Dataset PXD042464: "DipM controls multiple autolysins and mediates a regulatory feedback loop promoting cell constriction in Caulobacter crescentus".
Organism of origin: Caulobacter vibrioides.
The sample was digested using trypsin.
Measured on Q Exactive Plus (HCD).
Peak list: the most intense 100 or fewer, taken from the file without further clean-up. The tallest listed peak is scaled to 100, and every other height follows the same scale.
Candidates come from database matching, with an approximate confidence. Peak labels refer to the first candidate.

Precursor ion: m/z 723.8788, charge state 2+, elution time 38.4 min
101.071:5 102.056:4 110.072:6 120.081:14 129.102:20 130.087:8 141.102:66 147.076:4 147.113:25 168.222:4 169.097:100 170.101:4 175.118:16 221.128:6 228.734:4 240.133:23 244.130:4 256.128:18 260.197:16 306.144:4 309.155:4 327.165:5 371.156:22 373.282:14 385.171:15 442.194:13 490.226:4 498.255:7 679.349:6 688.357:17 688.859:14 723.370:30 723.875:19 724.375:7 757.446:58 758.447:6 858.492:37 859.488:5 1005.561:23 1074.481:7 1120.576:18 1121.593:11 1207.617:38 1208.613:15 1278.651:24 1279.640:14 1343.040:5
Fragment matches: 147.11 = y1+, 260.20 = y2+, 373.28 = y3+, 757.45 = y7+, 858.49 = y8+, 1005.56 = y9+, 1120.58 = y10+, 1207.62 = y11+, 1278.65 = y12+, 688.36 = y13++, 169.10 = b2+, 240.13 = b3+, 327.17 = b4+, 442.19 = b5+, 1074.48 = b11+, 129.10 = y1-H2O+, 130.09 = y1-NH3+, 679.35 = y13-H2O++, 309.16 = b4-H2O+, 141.10 = a2+, 723.88 = precursor++, 256.13 = internal PAS, 371.16 = internal PASD, 385.17 = internal PSAE, 498.26 = internal PSAEI, 102.06 = imm(E), 120.08 = imm(F), 170.10 = b2+ iso1, 688.86 = y13++ iso1, 724.38 = precursor++ iso1, 758.45 = y7+ iso1, 859.49 = y8+ iso1, 1208.61 = y11+ iso1
Match: APASDFTPSAEIIK - 99%
Modified residues: none
Molecular formula: C65H103N15O22
Mass error: +2.0 ppm
Intensity explained: 85%
Protein: Aminopeptidase (CCNA_02933, A0A0H3CBT6)